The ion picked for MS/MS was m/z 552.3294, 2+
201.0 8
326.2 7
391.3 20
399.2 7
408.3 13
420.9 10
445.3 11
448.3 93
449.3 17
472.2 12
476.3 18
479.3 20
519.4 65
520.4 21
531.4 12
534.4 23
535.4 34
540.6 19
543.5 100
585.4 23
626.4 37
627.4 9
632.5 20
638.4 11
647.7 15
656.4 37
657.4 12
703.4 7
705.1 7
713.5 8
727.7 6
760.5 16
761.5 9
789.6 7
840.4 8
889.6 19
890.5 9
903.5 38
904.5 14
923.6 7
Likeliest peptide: LTEQLAGPLR[Label:13C(6)]
Assignment confidence: very strong, 99%
Lower-ranked matches: none close
PTMs: a heavy SILAC label on R10
Intensity explained: 62%
Protein: Exosome RNA helicase MTR4 (MTREX, P42285)
Protein positions: 924-933
Neutral mass: 1102.644 Da
Interpreted peaks: 326.2 (b3-H2O); 391.3 (y3); 445.3 (y8²⁺); 448.3 (y4); 449.3 (y4+i); 472.2 (b4); 519.4 (y5); 520.4 (y5+i); 543.5 (parent-H2O²⁺); 585.4 (b5); 632.5 (y6); 638.4 (b6-H2O); 656.4 (b6); 657.4 (b6+i); 713.5 (b7); 760.5 (y7); 761.5 (y7+i); 889.6 (y8); 890.5 (y8+i); 923.6 (b9)

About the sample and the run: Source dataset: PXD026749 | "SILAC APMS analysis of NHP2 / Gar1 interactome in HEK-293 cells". The sample material stems from Homo sapiens. The sample: strain: HEK293 Flp-In T-REx; material: GFP-Trap immunoprecipitate from whole-cell extract; treatment: doxycycline induction of GFP-tagged bait; time: 3 h induction; extract: SDS-PAGE gel slices, in-gel trypsin digest; mixed silac conditions: parental control cells (light), GFP-NHP2 (medium), GFP-GAR1 (heavy). The enzyme used for digestion was trypsin. Instrument of acquisition: LTQ Orbitrap Elite. Fragment masses are of low resolution, good to about 0.5 m/z.